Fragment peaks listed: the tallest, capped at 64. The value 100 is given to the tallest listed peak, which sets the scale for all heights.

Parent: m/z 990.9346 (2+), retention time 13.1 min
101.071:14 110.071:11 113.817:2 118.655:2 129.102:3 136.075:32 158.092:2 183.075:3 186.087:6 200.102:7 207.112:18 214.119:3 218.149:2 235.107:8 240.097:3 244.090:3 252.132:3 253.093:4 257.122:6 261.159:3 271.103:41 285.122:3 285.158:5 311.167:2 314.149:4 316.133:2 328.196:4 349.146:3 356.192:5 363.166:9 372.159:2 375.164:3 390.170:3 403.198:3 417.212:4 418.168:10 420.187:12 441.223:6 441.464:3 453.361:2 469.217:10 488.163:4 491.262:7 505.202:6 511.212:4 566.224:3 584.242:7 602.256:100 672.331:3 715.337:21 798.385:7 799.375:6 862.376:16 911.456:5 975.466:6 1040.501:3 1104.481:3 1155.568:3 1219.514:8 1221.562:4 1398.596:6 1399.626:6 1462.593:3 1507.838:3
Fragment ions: y2 +HD (271.103), y3 +F (418.168), y4 +S (505.202), y5 +P (602.256), y6 +L (715.337), y7 +M(ox) (862.376), y8 +I (975.466), y10 +DE (1219.514), y12 +NE (1462.593), b2 +YA (235.107), b3 +Q (363.166), b4 +G (420.187), y2-H2O (253.093), y5-H2O (584.242), y8-CH4SO (911.456), y9-CH4SO (1040.501), a2 (207.112), internal QG-CO (158.092), internal QG (186.087), internal AQ (200.102), internal VN (214.119), internal NE (244.090), internal AQG (257.122), internal AQGV (356.192), internal EIM(ox)-H2O (372.159), internal EIM(ox) (390.170), internal PSFH (469.217), internal NEDE (488.163), imm(Q) (101.071), imm(H) (110.071), imm(Y) (136.075)
Candidate: YAQGVNEDEIM(ox)LPSFHD
Estimated confidence: 99%
PTMs: oxidation on M11 | Monoisotopic mass: 1979.8571 Da | Precursor mass error: -1.2 ppm | Bonds covered: 12 of 16 | Neutral mass: 1979.855 Da

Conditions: Protease used: trypsin. Recorded on Orbitrap Fusion Lumos.